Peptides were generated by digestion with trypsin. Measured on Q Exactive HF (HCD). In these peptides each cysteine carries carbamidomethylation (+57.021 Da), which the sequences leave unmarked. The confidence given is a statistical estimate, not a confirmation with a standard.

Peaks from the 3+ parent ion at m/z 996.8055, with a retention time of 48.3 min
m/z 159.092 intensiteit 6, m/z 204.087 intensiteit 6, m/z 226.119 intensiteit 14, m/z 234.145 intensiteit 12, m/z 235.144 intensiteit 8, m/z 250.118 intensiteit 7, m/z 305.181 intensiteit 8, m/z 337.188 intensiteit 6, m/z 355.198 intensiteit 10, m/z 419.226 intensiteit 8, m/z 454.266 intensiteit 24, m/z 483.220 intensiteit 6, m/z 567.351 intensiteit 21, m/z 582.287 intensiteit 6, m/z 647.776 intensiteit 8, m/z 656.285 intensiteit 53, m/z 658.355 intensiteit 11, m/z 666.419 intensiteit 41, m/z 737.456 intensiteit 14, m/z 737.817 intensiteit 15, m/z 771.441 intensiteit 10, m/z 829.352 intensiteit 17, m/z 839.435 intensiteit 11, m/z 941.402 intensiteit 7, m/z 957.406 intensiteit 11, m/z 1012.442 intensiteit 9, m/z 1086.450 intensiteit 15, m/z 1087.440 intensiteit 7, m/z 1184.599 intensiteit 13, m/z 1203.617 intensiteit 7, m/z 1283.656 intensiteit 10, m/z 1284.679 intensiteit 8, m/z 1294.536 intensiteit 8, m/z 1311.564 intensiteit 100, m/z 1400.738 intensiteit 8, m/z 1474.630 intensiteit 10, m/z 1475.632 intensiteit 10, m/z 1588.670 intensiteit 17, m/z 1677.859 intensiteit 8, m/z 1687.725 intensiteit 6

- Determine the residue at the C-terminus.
  Lysine (K).

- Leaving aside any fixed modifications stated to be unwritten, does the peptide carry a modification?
  Yes. Modification list: oxidation on M10.

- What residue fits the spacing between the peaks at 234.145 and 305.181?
  For a gap of 71.036, the match is alanine (A), with residue mass 71.037.

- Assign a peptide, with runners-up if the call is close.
  PGSIVLVASM[Oxidation]SGSVVNYPQEQSCYNASK - 99%

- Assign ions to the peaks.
  internal-PQ at 226.12 | y(2) at 234.15 | y(3) at 305.18 | b(4)-18 at 337.19 | b(4) at 355.20 | y(4) at 419.23 | b(5) at 454.27 | internal-PQEQ at 483.22 | b(6) at 567.35 | y(5) at 582.29 | y(11)-17^2 at 647.78 | y(11)^2 at 656.29 | b(7) at 666.42 | b(8) at 737.46 | y(12)^2 at 737.82 | y(7) at 829.35 | y(8) at 957.41 | y(9) at 1086.45 | b(13)-18 at 1184.60 | b(14)-18 at 1283.66 | y(11)-17 at 1294.54 | y(11) at 1311.56 | b(15) at 1400.74 | y(12) at 1474.63 | y(12)+i at 1475.63 | y(13) at 1588.67 | b(17) at 1677.86 | y(14) at 1687.73

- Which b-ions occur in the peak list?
  b4, b5, b6, b7, b8, b15 and b17.

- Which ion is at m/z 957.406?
  Identity of m/z 957.406: y(8) - the last 8 residues (QSCYNASK), charge 1+.